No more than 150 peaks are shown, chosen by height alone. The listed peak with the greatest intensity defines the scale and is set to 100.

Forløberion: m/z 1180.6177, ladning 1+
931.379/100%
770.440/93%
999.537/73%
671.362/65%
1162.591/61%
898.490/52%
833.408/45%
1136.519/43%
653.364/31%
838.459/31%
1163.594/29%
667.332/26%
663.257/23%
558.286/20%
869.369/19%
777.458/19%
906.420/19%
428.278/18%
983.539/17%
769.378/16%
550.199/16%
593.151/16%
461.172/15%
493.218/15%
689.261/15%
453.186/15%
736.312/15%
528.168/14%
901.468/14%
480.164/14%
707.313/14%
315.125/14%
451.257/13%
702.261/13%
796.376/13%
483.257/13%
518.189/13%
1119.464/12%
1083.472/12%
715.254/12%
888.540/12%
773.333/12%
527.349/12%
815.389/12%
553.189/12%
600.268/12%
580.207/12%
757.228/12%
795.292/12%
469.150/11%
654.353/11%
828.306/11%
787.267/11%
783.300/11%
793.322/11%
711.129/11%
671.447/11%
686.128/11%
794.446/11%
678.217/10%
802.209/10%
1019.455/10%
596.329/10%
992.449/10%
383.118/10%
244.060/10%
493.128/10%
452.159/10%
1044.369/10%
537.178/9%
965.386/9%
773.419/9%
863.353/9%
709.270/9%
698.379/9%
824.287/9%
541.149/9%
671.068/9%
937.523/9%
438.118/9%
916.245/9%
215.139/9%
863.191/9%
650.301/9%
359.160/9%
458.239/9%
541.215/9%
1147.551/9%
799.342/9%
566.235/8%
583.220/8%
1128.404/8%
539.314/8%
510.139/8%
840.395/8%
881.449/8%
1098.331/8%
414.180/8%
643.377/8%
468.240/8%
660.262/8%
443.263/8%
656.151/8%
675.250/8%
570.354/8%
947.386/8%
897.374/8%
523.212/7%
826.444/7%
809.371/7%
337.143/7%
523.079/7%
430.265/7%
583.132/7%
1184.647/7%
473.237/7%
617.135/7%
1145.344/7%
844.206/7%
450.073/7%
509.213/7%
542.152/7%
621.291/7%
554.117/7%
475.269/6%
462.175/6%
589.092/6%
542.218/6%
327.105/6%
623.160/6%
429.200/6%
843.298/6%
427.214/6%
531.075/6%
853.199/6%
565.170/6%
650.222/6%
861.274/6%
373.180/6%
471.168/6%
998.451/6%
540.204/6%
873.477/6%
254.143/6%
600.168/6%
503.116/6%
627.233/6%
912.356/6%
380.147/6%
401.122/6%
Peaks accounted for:
428.278: int. VSKI
558.286: b(5)
643.377: a(6)
653.364: b(6)-H2O
654.353: b(6)-NH3
671.362: b(6)
770.440: b(7)
838.459: y(7)
881.449: b(8)-NH3
898.490: b(8)
937.523: y(8)
999.537: b(9)
1162.591: precursor-H2O
1163.594: precursor-H2O iso1
Candidate: NEVSKIVQTY (0.99)
Chemical formula: C52H85N13O18
Precursor error: -2.7 ppm
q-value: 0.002
Protein: Alpha-actinin-1 (ACTN1, P12814)
Residues: 573-582
Taxon: Homo sapiens
Precursor neutral mass: 1179.610 Da

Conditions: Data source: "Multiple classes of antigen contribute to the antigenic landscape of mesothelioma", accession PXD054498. Derived from Homo sapiens. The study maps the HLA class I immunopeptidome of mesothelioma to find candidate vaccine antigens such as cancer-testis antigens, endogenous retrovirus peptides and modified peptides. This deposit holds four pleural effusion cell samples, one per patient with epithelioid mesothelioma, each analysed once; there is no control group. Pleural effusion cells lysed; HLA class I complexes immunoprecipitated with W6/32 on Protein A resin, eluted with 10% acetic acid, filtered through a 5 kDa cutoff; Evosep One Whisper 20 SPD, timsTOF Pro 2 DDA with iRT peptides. Sample details: material: pleural effusion cells; clinical group: epithelioid malignant pleural mesothelioma; extract: HLA class I peptides (W6/32 immunoprecipitation). The peptides were not produced by a protease digestion step. Data acquired on Bruker Daltonics timsTOF series.